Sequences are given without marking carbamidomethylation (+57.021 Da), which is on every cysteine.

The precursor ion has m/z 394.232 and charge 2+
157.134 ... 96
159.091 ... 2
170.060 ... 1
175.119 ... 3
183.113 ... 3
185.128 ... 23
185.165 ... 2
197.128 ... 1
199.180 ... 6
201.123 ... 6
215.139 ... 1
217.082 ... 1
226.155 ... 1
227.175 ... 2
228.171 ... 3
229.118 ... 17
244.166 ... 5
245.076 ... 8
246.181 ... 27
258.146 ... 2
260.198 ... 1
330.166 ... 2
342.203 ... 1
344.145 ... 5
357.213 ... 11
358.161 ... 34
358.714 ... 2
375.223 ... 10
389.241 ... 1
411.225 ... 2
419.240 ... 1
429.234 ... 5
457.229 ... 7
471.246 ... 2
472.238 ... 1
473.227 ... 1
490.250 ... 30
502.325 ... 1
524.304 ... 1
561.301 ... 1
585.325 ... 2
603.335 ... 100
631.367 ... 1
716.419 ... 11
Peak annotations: a(2) 157.134; b(2) 185.128; int LL-CO 199.180; int LD-CO 201.123; int DE-CO 217.082; int LL 227.175; y(2)-H2O 228.171; int LD 229.118; int DE 245.076; y(2) 246.181; int LLD 342.203; int DEV 344.145; y(3)-H2O 357.213; int LDE 358.161; y(6)^2 358.714; y(3) 375.223; int LDEV 457.229; int LLDE 471.246; y(4)-H2O 472.238; y(4)-NH3 473.227; y(4) 490.250; y(5)-H2O 585.325; y(5) 603.335; y(6) 716.419
Sequences that fit:
* ALLDEVK	99%
Molecular formula: C35H62N8O12; Order taken from the database: V6-K7

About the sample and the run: Organism of origin: Aquifex aeolicus. Conditions of this sample: strain: VF5; material: cells; medium: SME mineral medium with thiosulfate under H2/CO2; time: late exponential phase; extract: total protein extract (5% SDS), S-Trap digestion. Proteins were subjected to digestion with trypsin. Instrument: Q Exactive, HCD.